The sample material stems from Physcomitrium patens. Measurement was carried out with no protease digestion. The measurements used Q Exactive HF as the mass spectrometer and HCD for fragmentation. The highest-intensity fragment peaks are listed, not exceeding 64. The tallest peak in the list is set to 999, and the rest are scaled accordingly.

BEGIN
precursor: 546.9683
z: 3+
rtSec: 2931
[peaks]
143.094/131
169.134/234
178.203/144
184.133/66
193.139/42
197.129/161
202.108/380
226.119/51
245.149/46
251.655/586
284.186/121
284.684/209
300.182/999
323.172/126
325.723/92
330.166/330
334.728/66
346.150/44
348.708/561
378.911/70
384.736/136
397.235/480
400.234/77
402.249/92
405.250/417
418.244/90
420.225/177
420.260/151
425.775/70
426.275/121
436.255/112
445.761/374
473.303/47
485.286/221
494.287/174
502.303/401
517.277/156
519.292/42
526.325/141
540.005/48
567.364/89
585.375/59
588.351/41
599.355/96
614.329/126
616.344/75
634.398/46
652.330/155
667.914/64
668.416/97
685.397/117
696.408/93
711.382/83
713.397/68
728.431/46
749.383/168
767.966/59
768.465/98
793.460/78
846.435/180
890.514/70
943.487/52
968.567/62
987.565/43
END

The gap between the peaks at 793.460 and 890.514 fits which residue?
For a gap of 97.054, the match is proline (P), with residue mass 97.053.

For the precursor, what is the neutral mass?
It comes to 1637.883 Da, via (m/z − 1.00728) × 3.

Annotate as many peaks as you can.
330.166 y3 +PVD
652.330 y6 +PPQ
749.383 y7 +P
846.435 y8 +P
943.487 y9 +P
405.250 b4
502.303 b5 +P
599.355 b6 +P
696.408 b7 +P
793.460 b8 +P
890.514 b9 +P
987.565 b10 +P
668.416 a7
323.172 int. PPQ
420.225 int. PPPQ
517.277 int. PPPPQ
519.292 int. PPQPV
614.329 int. PPPPPQ
616.344 int. PPPQPV

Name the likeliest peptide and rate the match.
PPPLPPPPPPPPQPVD
Conf.: 99%
Runners-up: nothing close

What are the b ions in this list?
b4, b5, b6, b7, b8, b9 and b10.